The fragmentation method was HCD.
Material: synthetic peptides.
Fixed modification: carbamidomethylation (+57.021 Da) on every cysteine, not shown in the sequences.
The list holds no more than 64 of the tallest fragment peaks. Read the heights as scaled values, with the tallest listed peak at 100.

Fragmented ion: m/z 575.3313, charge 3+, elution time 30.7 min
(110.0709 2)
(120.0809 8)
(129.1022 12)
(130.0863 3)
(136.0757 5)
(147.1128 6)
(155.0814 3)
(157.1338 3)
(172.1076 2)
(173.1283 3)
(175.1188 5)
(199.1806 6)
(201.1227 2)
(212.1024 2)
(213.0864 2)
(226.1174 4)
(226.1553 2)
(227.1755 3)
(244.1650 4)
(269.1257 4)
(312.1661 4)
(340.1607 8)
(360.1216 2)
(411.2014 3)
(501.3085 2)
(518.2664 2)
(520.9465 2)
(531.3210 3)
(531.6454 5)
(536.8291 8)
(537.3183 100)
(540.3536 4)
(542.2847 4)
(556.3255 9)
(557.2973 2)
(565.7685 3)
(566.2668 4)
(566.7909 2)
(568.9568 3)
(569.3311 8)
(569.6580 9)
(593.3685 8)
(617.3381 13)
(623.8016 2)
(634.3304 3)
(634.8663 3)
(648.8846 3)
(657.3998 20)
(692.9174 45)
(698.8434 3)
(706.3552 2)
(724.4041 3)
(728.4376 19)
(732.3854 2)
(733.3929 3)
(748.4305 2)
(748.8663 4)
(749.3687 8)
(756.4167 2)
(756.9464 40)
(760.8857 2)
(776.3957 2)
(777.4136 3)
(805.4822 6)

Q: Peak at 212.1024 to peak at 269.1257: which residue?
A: Measured gap 57.0233 versus residue mass 57.0215: a match to glycine (G).

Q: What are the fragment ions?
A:
* 537.3183 = y15 3+
* 692.9174 = y12 2+
* 756.9464 = y14 2+
* 657.3998 = y11 2+
* 728.4376 = y13 2+
* 569.6580 = parent-NH3 3+
* 556.3255 = y16 3+
* 536.8291 = y9 2+
* 593.3685 = y10 2+
* 569.3311 = parent-H2O 3+
* 340.1607 = b5
* 805.4822 = y15 2+
* 199.1806 = IL-CO internal
* 175.1188 = y1
* 312.1661 = a5
* 269.1257 = b4
* 226.1174 = PGA internal
* 634.3304 = b8-H2O
* 155.0814 = GP internal
* 411.2014 = b6
* 227.1755 = IL internal
* 648.8846 = y11-NH3 2+
* 501.3085 = y8 2+
* 748.4305 = y14-NH3 2+
* 212.1024 = b3
* 110.0709 = immonium H
* 706.3552 = b9-NH3

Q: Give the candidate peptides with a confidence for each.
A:
#1 GGPGAAQLAHLHGILRR (confidence 0.99)